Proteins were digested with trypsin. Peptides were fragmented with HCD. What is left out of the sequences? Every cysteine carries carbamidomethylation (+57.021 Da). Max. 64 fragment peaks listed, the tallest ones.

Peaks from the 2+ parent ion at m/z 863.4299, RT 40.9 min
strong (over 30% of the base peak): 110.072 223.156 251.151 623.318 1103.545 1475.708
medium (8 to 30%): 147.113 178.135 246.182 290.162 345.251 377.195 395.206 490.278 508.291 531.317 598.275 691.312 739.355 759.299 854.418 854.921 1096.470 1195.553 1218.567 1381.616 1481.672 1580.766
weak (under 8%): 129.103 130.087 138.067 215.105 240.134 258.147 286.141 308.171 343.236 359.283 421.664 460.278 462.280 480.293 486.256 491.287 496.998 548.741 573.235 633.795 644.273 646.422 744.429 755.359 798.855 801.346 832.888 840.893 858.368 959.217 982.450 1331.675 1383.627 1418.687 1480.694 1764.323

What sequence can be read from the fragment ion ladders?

The 2+ precursor at m/z 863.4299 corresponds to a neutral mass of 1724.845 Da.

y ladder from the C-terminus, baseline water + proton = 19.018:
y1 147.113: +128.095 = K
y2 246.182: +99.069 = V
y3 345.251: +99.069 = V
y4 460.278: +115.027 = D
y5 531.317: +71.039 = A
y ion 1103.545: +572.228 = a gap, left open
y ion 1218.567: +115.022 = D
y ion 1418.687: +200.120 = tentatively L/I + S, or T + V, order unknown
y ion 1475.708: +57.021 = G
From the final y ion to the whole peptide (MH+): 250.14 = tentatively H + L/I, order unknown

Series: b; read from: N-terminus; start: a proton (1.007):
b2 251.151: +250.144 = tentatively H + L/I, order unknown
b3 308.171: +57.020 = G
b4 395.206: +87.035 = S
b5 508.291: +113.085 = L/I
b6 623.318: +115.027 = D
b ion 1096.470: +473.152 = a gap, left open
b ion 1195.553: +99.083 = V
b ion 1381.616: +186.063 = tentatively W, or A + D, or E + G, order unknown
b ion 1480.694: +99.078 = V
Last b ion to MH+ minus water: 227.15 = tentatively A + R, or K + V, order unknown

These singly charged ions give only part of the sequence: [250.144 Da]GSLD[473.152 Da]VADVVK. Mass does not tell L from I, so L stands for either.

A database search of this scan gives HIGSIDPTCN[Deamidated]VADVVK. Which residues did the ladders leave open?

Gap 250.144 -> HI (250.143)
Gap 473.152 -> PTC[Carbamidomethyl]N[Deamidated] (473.158)
Peptide mass: 1724.840 Da (calculated).

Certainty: secure, 99%
Interpreted peaks:
- a2, 223.16
- b2, 251.15
- y10, 1103.55
- y14, 1475.71
- b6, 623.32
- immonium H, 110.07
- y11, 1218.57
- y2, 246.18
- y1, 147.11
- b13, 1381.62
- b5-18, 490.28
- precursor-17^2, 854.92
- precursor-18^2, 854.42
- b10, 1096.47
- b5, 508.29
- y3, 345.25
- b4-18, 377.20
- b13^2, 691.31
- b11^2, 598.28
- b3-18, 290.16
- b11, 1195.55
- y5, 531.32
- b4, 395.21
- y4, 460.28
- y1-17, 130.09
- b14, 1480.69
- a5, 480.29
- y1-18, 129.10
- internal IGS, 258.15
- internal PTCN[Deamidated]V, 573.24
- b10^2, 548.74
- internal N[Deamidated]VA, 286.14
- b12^2, 633.80
- internal PTCN[Deamidated]VA, 644.27
- y13, 1418.69
- b3, 308.17
- internal IGS-18, 240.13
- internal N[Deamidated]V, 215.11